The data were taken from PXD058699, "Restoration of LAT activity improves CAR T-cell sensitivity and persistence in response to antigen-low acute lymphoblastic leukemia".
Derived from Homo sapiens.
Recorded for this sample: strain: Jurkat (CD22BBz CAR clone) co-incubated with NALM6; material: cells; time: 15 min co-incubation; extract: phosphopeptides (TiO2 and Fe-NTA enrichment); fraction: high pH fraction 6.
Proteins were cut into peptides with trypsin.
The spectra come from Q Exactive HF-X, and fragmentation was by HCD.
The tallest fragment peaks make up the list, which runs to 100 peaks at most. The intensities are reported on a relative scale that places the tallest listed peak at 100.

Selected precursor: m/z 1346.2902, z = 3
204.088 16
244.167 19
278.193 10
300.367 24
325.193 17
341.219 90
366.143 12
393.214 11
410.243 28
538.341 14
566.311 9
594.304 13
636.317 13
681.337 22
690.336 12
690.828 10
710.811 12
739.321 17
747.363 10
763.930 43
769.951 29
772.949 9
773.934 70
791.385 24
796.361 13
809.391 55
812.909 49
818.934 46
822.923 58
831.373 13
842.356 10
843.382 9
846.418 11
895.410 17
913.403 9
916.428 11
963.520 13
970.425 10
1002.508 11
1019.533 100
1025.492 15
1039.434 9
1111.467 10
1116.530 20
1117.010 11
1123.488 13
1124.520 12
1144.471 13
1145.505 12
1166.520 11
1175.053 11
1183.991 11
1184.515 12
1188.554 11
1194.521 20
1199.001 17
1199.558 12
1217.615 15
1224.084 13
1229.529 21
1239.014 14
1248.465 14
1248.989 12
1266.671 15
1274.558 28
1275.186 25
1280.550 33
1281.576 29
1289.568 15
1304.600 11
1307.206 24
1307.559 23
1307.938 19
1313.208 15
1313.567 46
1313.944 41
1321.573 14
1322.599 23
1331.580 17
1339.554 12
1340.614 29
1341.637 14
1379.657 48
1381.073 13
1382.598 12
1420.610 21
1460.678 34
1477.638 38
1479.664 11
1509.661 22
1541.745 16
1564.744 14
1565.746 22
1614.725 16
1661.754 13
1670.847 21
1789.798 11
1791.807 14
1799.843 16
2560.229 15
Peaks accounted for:
y2 +PK 244.167
y3 +P 341.219
y5 +KS[Phospho] 636.317
y10 1123.488
y11 +A 1194.521
y13 +PE 1420.610
y13++ 710.811
y14 +G 1477.638
y14++ 739.321
y16 +AL 1661.754
y16++ 831.373
y18 +GA 1789.798
y18++ 895.410
y23++ 1183.991
y30++ 1509.661
y32++ +PL 1614.725
b5 594.304
b6 +S 681.337
b7 +Q 809.391
b9 +PL 1019.533
b11 +PT 1217.615
b16 1670.847
b19++ +GFE 1002.508
b21++ +ED 1124.520
b23++ +GA 1188.554
b24++ +A 1224.084
b25 +L 2560.229
y4-H3PO4 410.243
y5-H3PO4 538.341
y10-H3PO4 1025.492
y13-H3PO4 1322.599
y14-H3PO4 1379.657
y14-H3PO4++ 690.336
y18-H3PO4++ 846.418
y24-H3PO4++ 1199.558
y30-H3PO4++ 1460.678
y32-H3PO4++ 1565.746
b7-H2O 791.385
b31-H2O++ 1541.745
b36-H3PO4++ 1799.843
a5 566.311
precursor-NH3+++ 1340.614
Suggested sequence: LSQQHSQPLPTGPGLEGFEEDGAALGPEAGEEGDKS[Phospho]PPK, probability 0.99
Mods: phosphorylation on S36
Monoisotopic mass: 4035.8375 Da
Precursor mass error: +2.8 ppm
Explained intensity: 46%
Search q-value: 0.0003
From protein: Isoform 2 of Bromodomain-containing protein 1 (BRD1, O95696-2)
Precursor neutral mass: 4035.849 Da
Order taken from the database: L1-H5, P8-L9, P10-T11, G12-E16, G17-E19, E20-D21, G22-A23, P27-E28, G30-D34, K35-S36, P38-K39